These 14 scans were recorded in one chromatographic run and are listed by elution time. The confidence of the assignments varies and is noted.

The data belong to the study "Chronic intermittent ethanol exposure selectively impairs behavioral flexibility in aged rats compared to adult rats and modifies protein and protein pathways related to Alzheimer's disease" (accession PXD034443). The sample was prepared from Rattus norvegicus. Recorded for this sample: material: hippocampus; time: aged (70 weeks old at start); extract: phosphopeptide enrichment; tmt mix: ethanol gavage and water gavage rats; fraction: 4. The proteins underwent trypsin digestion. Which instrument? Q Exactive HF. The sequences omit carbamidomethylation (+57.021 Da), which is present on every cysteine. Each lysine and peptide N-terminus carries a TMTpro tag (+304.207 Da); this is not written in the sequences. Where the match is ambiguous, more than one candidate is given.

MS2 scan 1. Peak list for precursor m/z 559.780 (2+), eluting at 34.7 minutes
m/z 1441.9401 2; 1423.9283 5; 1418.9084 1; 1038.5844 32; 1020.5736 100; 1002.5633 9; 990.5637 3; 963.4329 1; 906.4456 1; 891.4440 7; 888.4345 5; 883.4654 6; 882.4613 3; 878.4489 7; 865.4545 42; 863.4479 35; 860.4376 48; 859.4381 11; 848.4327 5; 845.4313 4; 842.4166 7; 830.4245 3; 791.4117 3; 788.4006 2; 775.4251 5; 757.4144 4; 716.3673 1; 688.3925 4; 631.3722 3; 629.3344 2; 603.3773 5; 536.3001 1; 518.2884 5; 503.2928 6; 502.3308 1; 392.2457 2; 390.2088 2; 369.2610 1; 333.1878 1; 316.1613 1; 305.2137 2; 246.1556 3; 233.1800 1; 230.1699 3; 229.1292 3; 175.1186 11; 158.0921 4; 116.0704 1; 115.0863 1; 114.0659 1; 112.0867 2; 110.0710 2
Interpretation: SGS(+79.97)LGSAR
Probability correct: 90%
Annotation: 112.09 is imm. R-NH3; 158.09 is y1-NH3; 175.12 is y1; 229.13 is y2-NH3; 246.16 is y2; 305.21 is cleaved tag; 316.16 is y3-NH3; 333.19 is y3; 390.21 is y4; 392.25 is b1; 503.29 is y5; 518.29 is b3-H3PO4; 629.33 is y7-H3PO4; 631.37 is b4-H3PO4; 688.39 is b5-H3PO4; 775.43 is b6-H3PO4

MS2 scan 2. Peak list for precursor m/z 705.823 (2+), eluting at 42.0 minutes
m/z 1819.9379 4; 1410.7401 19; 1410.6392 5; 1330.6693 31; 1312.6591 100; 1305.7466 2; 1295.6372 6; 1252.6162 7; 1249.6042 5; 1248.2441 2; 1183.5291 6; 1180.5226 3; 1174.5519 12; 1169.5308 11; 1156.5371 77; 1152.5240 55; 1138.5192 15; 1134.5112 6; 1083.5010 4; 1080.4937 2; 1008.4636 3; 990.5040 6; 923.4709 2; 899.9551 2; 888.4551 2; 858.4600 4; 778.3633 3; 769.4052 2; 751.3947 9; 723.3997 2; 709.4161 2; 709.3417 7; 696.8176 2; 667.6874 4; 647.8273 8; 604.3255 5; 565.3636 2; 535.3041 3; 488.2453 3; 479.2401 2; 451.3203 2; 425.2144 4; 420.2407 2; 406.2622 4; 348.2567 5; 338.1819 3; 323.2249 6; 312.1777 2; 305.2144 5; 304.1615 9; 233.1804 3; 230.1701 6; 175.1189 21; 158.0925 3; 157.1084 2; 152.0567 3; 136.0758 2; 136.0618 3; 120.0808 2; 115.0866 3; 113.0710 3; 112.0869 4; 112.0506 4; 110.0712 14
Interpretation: TES(+79.97)FHSYR
Probability correct: 99%
Annotation: 110.07 is imm. H; 112.09 is imm. R-NH3; 120.08 is imm. F; 136.08 is imm. Y; 157.11 is y1-H2O; 158.09 is y1-NH3; 175.12 is y1; 305.21 is cleaved tag; 338.18 is y2; 406.26 is b1; 425.21 is y3; 488.25 is b6-H3PO4++; 535.30 is b2; 604.33 is b3-H3PO4; 696.82 is precursor-H2O++; 709.34 is y5; 751.39 is b4-H3PO4; 778.36 is y6-H3PO4; 888.46 is b5-H3PO4; 1410.64 is precursor

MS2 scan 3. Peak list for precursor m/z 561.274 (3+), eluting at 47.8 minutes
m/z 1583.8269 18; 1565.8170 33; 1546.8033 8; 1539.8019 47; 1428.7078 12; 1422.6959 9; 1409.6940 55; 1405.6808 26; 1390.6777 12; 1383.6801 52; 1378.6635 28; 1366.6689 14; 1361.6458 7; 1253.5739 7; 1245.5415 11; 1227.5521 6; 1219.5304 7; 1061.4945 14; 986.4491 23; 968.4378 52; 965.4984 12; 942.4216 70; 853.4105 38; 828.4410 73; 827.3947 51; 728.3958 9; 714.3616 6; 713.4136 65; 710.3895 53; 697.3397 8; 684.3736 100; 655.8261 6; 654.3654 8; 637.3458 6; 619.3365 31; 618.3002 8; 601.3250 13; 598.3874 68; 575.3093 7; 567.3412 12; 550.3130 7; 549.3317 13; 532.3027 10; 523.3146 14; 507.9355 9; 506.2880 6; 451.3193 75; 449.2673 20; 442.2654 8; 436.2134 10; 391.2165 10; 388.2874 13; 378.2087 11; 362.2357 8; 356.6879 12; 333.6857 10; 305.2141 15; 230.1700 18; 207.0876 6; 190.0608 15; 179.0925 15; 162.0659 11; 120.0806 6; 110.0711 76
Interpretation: GSTS(+79.97)HDDFK
Probability correct: 90%
Also possible: GST(+79.97)SHDDFK, probability 5%
The peaks do not settle the modification site.
Annotation, taking the likeliest candidate: 110.07 is imm. H; 120.08 is imm. F; 305.21 is cleaved tag; 362.24 is b1; 436.21 is b6-H3PO4++; 449.27 is b2; 451.32 is y1; 532.30 is b3-H2O; 550.31 is b3; 598.39 is y2; 619.34 is b4-H3PO4; 713.41 is y3; 828.44 is y4; 965.50 is y5; 986.45 is b7-H3PO4

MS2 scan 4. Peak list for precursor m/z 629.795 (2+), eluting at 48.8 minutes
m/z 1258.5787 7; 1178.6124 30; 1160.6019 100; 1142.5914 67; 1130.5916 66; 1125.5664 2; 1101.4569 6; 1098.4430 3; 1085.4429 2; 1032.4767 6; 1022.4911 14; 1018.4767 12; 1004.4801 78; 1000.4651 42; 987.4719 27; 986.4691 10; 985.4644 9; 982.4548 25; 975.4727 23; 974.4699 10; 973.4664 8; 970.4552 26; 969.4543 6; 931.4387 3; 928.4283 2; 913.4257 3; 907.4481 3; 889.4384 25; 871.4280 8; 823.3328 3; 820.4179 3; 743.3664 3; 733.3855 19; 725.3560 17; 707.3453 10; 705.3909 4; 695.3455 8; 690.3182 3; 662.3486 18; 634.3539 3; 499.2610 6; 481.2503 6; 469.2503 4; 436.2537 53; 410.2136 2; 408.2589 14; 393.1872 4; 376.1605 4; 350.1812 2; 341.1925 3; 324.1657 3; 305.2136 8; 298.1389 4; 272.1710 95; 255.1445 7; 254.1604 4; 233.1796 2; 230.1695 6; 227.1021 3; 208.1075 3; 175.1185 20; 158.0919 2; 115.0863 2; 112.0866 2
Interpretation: MPEASS(+79.97)PR
Probability correct: 99%
Annotation: 112.09 is imm. R-NH3; 158.09 is y1-NH3; 175.12 is y1; 254.16 is y2-H2O; 255.14 is y2-NH3; 272.17 is y2; 298.14 is internal-PEA; 305.21 is cleaved tag; 341.19 is y3-H3PO4; 408.26 is a1; 436.25 is b1; 499.26 is y5-H3PO4; 634.35 is a3; 662.35 is b3; 705.39 is a4; 725.36 is y7-H3PO4; 733.39 is b4; 820.42 is b5; 823.33 is y7; 889.44 is b6-H3PO4; 1258.58 is precursor

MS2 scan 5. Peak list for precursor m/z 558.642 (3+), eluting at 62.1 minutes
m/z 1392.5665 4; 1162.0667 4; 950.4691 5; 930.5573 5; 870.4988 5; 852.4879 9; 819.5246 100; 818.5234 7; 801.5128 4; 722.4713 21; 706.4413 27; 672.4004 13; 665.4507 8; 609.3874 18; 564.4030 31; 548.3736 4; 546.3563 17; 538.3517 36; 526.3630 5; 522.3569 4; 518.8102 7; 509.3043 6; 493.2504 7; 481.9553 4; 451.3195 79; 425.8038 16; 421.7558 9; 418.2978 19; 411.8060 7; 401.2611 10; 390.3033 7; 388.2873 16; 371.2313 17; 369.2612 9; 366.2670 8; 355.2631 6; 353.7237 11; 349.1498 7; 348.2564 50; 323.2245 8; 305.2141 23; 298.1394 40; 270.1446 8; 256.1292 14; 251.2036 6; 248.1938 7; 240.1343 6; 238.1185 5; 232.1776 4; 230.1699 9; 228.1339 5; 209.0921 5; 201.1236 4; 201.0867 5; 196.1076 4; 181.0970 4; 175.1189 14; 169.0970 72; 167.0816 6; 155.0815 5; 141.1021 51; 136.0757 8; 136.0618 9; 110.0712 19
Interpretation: IQGS(+79.97)PTPASK
Probability correct: 95%
Annotation: 238.12 is internal-PAS-H2O; 256.13 is internal-PAS; 270.14 is internal-TPA; 305.21 is cleaved tag; 353.72 is y4++; 390.30 is a1; 418.30 is b1; 451.32 is y1; 538.35 is y2; 546.36 is b2; 609.39 is y3; 672.40 is b4-H3PO4; 706.44 is y4; 870.50 is b6-H3PO4; 950.47 is b6-H2O

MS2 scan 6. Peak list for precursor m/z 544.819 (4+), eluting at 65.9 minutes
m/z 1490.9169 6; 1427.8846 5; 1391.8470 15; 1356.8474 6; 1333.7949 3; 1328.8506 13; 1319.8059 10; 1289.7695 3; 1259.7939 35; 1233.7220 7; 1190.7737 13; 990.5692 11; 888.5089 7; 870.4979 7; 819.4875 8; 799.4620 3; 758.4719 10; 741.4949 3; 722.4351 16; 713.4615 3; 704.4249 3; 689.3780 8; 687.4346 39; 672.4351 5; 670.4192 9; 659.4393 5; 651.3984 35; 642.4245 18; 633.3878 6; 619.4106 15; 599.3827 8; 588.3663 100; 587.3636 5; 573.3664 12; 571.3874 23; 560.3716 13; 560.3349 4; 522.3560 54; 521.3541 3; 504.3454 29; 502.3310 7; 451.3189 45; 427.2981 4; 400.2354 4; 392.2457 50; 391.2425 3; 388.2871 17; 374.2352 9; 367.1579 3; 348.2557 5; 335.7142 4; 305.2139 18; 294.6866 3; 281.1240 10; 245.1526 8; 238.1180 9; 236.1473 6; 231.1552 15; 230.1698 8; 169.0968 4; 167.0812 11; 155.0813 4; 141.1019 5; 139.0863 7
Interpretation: SPVVAKS(+79.97)PAEAK
Probability correct: 99%
Annotation: 141.10 is internal-PA-CO; 169.10 is internal-PA; 305.21 is cleaved tag; 392.25 is b1; 451.32 is y1; 504.35 is y2-H2O; 522.36 is y2; 560.37 is a3; 588.37 is b3; 633.39 is y3-H2O; 651.40 is y3; 659.44 is a4; 687.43 is b4; 704.42 is y4-H2O; 722.44 is y4; 758.47 is b5; 819.49 is y5; 888.51 is y6-H3PO4; 1190.77 is b6; 1259.79 is b7-H3PO4; 1356.85 is b8-H3PO4; 1391.85 is y8-H3PO4; 1427.88 is b9-H3PO4; 1490.92 is y9-H3PO4

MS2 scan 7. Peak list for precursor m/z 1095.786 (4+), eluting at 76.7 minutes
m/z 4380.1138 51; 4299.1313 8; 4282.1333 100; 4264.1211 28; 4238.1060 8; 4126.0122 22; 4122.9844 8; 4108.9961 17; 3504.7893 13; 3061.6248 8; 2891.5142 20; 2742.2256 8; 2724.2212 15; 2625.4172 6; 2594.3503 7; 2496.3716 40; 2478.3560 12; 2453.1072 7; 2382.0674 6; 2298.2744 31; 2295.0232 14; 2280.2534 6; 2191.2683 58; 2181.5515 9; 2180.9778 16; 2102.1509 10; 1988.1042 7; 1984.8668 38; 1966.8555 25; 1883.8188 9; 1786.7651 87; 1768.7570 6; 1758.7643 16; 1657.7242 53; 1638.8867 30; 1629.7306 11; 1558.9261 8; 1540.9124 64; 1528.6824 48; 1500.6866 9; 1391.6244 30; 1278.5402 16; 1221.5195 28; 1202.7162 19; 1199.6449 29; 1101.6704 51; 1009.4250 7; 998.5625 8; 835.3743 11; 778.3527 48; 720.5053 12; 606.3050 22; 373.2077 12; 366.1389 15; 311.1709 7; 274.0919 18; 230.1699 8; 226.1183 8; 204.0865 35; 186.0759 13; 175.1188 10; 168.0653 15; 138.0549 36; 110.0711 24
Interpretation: GEDGDGPSSDGIHEEPTPVNSATSTPQLTPTNS(+79.97)LKR
Probability correct: 75%
Also possible: GEDGDGPSSDGIHEEPTPVNSATSTPQLTPT(+79.97)NSLKR, probability 20%
The peaks do not settle the modification site.
Annotation, taking the likeliest candidate: 110.07 is imm. H; 175.12 is y1; 226.12 is internal-PQ; 311.17 is internal-PVN; 606.31 is b3; 720.51 is y3; 778.35 is b5; 835.37 is b6; 1101.67 is y7-H3PO4; 1199.64 is y7; 1202.72 is y8-H3PO4; 1221.52 is b10; 1278.54 is b11; 1391.62 is b12; 1500.69 is a13; 1528.68 is b13; 1540.91 is y11-H3PO4; 1629.73 is a14; 1638.89 is y11; 1657.72 is b14; 1758.76 is a15; 1768.76 is b15-H2O; 1786.77 is b15; 1883.82 is b16; 1966.86 is b17-H2O; 1984.87 is b17; 1988.10 is y16-H3PO4; 2102.15 is y17-H3PO4; 2180.98 is b19; 2295.02 is b20; 2298.27 is y19-H3PO4; 2382.07 is b21; 2453.11 is b22; 2496.37 is y21-H3PO4; 2594.35 is y21; 2625.42 is y22-H3PO4; 2724.22 is b25-H2O; 2742.23 is b25; 2891.51 is y24-H3PO4; 3061.62 is y26-H3PO4; 3504.79 is y31-H3PO4; 4380.11 is precursor

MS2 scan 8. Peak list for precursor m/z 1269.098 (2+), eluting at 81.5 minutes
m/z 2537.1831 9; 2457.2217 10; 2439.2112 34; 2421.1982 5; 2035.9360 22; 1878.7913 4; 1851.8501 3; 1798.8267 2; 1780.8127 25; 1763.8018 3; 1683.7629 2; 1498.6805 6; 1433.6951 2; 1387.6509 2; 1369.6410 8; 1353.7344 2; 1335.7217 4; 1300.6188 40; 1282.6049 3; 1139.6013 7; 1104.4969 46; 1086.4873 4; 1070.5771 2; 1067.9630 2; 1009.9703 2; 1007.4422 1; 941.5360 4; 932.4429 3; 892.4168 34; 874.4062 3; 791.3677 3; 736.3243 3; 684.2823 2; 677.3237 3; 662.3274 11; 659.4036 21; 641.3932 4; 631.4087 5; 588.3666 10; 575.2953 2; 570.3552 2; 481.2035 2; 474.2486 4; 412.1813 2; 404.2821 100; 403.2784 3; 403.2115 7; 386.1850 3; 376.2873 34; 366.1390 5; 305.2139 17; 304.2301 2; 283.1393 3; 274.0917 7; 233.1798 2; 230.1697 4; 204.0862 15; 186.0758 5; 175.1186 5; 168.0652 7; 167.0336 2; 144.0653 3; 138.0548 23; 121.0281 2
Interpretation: VPSAPGQES(+79.97)PVPDTESTAPMR
Probability correct: 99%
Annotation: 175.12 is y1; 283.14 is internal-PGQ; 305.21 is cleaved tag; 376.29 is a1; 386.19 is y3-NH3; 403.21 is y3; 404.28 is b1; 412.18 is internal-PGQE; 474.25 is y4; 570.36 is b3-H2O; 575.30 is y5; 588.37 is b3; 631.41 is a4; 641.39 is b4-H2O; 659.40 is b4; 662.33 is y6; 791.37 is y7; 874.41 is y8-H2O; 892.42 is y8; 941.54 is b7; 1007.44 is y9; 1070.58 is b8; 1086.49 is y10-H2O; 1104.50 is y10; 1139.60 is b9-H3PO4; 1282.60 is y12-H2O; 1300.62 is y12; 1335.72 is b11-H3PO4; 1369.64 is y13-H3PO4; 1433.70 is b11; 1498.68 is y14-H3PO4; 1683.76 is y16-H3PO4; 1780.81 is y17-H3PO4; 1851.85 is y18-H3PO4; 1878.79 is y17; 2035.94 is y20-H3PO4; 2537.18 is precursor

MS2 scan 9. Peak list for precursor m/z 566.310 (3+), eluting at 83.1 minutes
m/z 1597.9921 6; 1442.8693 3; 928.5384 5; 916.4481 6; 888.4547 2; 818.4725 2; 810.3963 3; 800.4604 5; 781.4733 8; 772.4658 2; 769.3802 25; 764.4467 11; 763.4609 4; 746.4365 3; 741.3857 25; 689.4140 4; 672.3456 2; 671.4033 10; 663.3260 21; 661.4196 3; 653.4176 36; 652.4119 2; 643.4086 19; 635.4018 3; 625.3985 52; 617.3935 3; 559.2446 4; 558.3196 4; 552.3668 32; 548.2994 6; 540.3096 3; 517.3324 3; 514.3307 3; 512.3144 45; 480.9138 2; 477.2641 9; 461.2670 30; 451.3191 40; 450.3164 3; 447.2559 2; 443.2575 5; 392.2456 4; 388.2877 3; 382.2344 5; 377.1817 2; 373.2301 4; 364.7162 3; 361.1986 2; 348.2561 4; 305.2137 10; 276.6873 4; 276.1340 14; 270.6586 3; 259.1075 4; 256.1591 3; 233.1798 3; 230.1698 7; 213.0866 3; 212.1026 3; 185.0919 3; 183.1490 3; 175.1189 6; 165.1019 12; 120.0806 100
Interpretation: SS(+79.97)PIFQTTK
Probability correct: 99%
Annotation: 120.08 is imm. F; 276.13 is internal-FQ; 276.69 is y2++; 305.21 is cleaved tag; 377.18 is internal-FQT; 382.23 is y4-H2O++; 392.25 is b1; 451.32 is y1; 461.27 is b2-H3PO4; 512.31 is y6-H2O++; 552.37 is y2; 558.32 is b3-H3PO4; 559.24 is b2; 635.40 is y3-H2O; 653.42 is y3; 671.40 is b4-H3PO4; 741.39 is a4; 763.46 is y4-H2O; 764.45 is y4-NH3; 769.38 is b4; 781.47 is y4; 818.47 is b5-H3PO4; 888.45 is a5; 916.45 is b5; 928.54 is y5

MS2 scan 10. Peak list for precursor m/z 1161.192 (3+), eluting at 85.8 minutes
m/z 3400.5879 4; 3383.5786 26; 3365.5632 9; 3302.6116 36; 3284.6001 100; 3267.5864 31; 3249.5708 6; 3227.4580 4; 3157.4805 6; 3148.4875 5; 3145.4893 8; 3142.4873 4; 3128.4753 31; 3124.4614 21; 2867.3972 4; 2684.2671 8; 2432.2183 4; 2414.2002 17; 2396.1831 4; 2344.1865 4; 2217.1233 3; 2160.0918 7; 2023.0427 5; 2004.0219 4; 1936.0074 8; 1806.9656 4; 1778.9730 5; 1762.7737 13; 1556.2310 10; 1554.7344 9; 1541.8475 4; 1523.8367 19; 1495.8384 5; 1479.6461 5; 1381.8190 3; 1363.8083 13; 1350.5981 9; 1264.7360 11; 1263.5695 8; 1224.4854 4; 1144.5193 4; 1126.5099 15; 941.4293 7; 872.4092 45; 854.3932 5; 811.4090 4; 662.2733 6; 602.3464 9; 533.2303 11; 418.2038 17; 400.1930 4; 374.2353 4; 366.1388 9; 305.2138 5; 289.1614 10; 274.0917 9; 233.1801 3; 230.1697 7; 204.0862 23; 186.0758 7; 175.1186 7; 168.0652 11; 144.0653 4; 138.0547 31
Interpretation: S(+79.97)IDKTEVCPWESHGQS(+79.97)PLEDENR
Probability correct: 99%
Annotation: 175.12 is y1; 289.16 is y2; 305.21 is cleaved tag; 400.19 is y3-H2O; 418.20 is y3; 533.23 is y4; 602.35 is b3-H3PO4; 662.27 is y5; 811.41 is b8++; 854.39 is y7-H2O; 872.41 is y7; 941.43 is y8-H3PO4; 1126.51 is y10-H3PO4; 1224.49 is y10; 1263.57 is y11-H3PO4; 1264.74 is b6-H3PO4; 1350.60 is y12-H3PO4; 1363.81 is b7-H3PO4; 1479.65 is y13-H3PO4; 1523.84 is b8-H3PO4; 1762.77 is y15-H3PO4; 1806.97 is b10-H3PO4; 1936.01 is b11-H3PO4; 2023.04 is b12-H3PO4; 2160.09 is b13-H3PO4; 2217.12 is b14-H3PO4; 2684.27 is y20-H3PO4

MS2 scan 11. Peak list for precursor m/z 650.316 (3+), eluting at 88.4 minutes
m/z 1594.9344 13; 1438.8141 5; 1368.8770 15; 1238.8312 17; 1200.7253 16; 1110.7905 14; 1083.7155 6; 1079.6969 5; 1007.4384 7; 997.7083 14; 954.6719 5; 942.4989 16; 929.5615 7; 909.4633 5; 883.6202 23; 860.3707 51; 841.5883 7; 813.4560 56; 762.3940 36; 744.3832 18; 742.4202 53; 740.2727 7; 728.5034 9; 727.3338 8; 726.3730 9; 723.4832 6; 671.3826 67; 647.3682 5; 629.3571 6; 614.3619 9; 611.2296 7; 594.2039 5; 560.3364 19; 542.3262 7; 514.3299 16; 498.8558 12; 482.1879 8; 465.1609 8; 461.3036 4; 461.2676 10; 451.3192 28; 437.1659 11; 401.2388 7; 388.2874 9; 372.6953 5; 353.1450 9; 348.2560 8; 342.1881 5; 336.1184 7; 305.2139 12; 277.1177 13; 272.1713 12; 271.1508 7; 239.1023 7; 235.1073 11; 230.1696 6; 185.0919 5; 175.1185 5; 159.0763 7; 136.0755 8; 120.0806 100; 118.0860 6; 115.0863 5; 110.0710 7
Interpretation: SS(+79.97)VSDFEAAGGRPSVV
Probability correct: 60%
Also possible: S(+79.97)SVSDFEAAGGRPSVV, probability 35%
The peaks do not settle the modification site.
Annotation, taking the likeliest candidate: 118.09 is y1; 120.08 is imm. F; 185.09 is internal-PS; 271.15 is internal-GGR; 277.12 is internal-FE; 305.21 is cleaved tag; 342.19 is internal-AGGR; 401.24 is y4; 461.27 is b2-H3PO4; 560.34 is b3-H3PO4; 614.36 is y6; 647.37 is b4-H3PO4; 671.38 is y7; 727.33 is b4-H2O; 742.42 is y8; 762.39 is b5-H3PO4; 813.46 is y9; 860.37 is b5; 909.46 is b6-H3PO4; 942.50 is y10; 1007.44 is b6

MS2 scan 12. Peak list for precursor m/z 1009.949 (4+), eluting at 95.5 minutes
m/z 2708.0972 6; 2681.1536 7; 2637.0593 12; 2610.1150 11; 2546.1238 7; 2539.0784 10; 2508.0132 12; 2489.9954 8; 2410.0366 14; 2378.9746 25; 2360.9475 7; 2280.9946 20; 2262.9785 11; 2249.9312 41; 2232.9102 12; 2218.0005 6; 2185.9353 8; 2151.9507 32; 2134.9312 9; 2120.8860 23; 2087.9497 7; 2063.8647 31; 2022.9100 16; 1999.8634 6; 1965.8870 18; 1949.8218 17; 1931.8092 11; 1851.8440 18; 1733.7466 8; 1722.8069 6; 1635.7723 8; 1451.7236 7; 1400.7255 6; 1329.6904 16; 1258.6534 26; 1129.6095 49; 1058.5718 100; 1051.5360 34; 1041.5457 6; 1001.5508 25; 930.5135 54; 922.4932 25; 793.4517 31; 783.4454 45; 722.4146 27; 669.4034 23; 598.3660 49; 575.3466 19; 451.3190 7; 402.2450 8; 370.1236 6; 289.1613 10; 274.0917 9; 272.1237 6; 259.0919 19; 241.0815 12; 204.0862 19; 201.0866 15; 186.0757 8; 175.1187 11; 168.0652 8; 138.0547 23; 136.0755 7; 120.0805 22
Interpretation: GVNFAEEPM(+15.99)RS(+79.97)DSENGEEEEAAEAGAFNAPVINR
Probability correct: 85%
Also possible: GVNFAEEPM(+15.99)RSDS(+79.97)ENGEEEEAAEAGAFNAPVINR, probability 15%
The peaks do not settle the modification site.
Annotation, taking the likeliest candidate: 120.08 is imm. F; 175.12 is y1; 201.09 is internal-AE; 241.08 is internal-EE-H2O; 259.09 is internal-EE; 272.12 is internal-EAA; 289.16 is y2; 402.25 is y3; 575.35 is b3; 598.37 is y5; 669.40 is y6; 722.41 is b4; 783.45 is y7; 793.45 is b5; 922.49 is b6; 930.51 is y8; 1001.55 is y9; 1041.55 is y10-NH3; 1051.54 is b7; 1058.57 is y10; 1129.61 is y11; 1258.65 is y12; 1329.69 is y13; 1400.73 is y14; 1451.72 is b10; 1635.77 is b12-H3PO4; 1722.81 is b13-H3PO4; 1733.75 is b12; 1851.84 is b14-H3PO4; 1949.82 is b14; 1965.89 is b15-H3PO4; 1999.86 is b15-CH4SO; 2022.91 is b16-H3PO4; 2063.86 is b15; 2087.95 is y20; 2120.89 is b16; 2151.95 is b17-H3PO4; 2185.94 is b17-CH4SO; 2232.91 is b17-NH3; 2249.93 is b17; 2280.99 is b18-H3PO4; 2360.95 is b18-H2O; 2378.97 is b18; 2410.04 is b19-H3PO4; 2490.00 is b19-H2O; 2508.01 is b19; 2539.08 is b20-H3PO4; 2610.12 is b21-H3PO4; 2637.06 is b20; 2681.15 is b22-H3PO4; 2708.10 is b21

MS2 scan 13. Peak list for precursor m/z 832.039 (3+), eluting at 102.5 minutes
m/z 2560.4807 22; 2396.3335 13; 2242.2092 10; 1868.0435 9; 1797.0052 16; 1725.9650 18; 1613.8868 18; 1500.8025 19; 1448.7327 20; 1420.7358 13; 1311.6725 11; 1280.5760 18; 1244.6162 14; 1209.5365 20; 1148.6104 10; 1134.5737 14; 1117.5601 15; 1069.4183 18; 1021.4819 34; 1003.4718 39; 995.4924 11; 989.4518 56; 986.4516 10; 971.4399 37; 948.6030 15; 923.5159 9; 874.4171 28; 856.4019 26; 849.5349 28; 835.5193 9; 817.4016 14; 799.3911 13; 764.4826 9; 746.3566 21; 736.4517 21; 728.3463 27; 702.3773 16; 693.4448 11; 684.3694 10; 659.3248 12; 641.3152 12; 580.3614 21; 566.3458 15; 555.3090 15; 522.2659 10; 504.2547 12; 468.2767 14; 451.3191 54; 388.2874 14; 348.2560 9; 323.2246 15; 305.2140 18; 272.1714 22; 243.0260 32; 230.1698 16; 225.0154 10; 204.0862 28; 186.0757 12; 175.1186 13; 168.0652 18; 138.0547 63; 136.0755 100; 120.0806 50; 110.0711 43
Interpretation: YSFDGDYGALFQS(+79.97)HSYPR
Probability correct: 95%
Annotation: 110.07 is imm. H; 120.08 is imm. F; 136.08 is imm. Y; 175.12 is y1; 272.17 is y2; 305.21 is cleaved tag; 468.28 is b1; 504.25 is y4-H2O; 522.27 is y4; 555.31 is b2; 641.32 is y5-H2O; 659.32 is y5; 684.37 is b3-H2O; 702.38 is b3; 728.35 is y6-H3PO4; 817.40 is b4; 874.42 is b5; 971.44 is b6-H2O; 989.45 is b6; 1003.47 is y8-H3PO4; 1209.54 is b8; 1244.62 is y11-H3PO4; 1280.58 is b9

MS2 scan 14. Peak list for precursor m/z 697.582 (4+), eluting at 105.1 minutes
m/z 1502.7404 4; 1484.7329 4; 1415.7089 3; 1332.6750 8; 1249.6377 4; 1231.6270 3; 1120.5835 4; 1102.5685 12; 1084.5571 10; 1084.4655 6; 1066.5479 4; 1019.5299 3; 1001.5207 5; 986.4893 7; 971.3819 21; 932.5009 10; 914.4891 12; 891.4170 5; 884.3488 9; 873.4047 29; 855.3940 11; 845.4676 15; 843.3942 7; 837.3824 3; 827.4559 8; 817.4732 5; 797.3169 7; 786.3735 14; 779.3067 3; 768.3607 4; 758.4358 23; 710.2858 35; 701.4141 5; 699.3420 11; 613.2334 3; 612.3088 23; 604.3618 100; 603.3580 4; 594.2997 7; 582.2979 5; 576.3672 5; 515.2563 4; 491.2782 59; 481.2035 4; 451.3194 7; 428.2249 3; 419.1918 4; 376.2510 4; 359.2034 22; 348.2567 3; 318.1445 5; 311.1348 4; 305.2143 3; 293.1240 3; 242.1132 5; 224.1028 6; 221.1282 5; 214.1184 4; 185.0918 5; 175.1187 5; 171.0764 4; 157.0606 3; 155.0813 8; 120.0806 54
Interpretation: ADLPGSSSTFTTSFISSSPSS(+79.97)PSR
Probability correct: 90%
Also possible: ADLPGSSSTFTTSFISSSPS(+79.97)SPSR, probability 5%
The peaks do not settle the modification site.
Annotation, taking the likeliest candidate: 120.08 is imm. F; 155.08 is internal-PG; 175.12 is y1; 185.09 is internal-SP; 224.10 is internal-PGS-H2O; 242.11 is internal-PGS; 305.21 is cleaved tag; 348.26 is a1; 359.20 is y3; 376.25 is b1; 428.22 is y4-H3PO4; 491.28 is b2; 515.26 is y5-H3PO4; 576.37 is a3; 604.36 is b3; 612.31 is y6-H3PO4; 613.23 is y5; 699.34 is y7-H3PO4; 701.41 is b4; 710.29 is y6; 758.44 is b5; 779.31 is y7-H2O; 786.37 is y8-H3PO4; 797.32 is y7; 817.47 is a6; 827.46 is b6-H2O; 845.47 is b6; 873.40 is y9-H3PO4; 884.35 is y8; 914.49 is b7-H2O; 932.50 is b7; 971.38 is y9; 986.49 is y10-H3PO4; 1001.52 is b8-H2O; 1019.53 is b8; 1084.47 is y10; 1102.57 is b9-H2O; 1120.58 is b9; 1249.64 is b10-H2O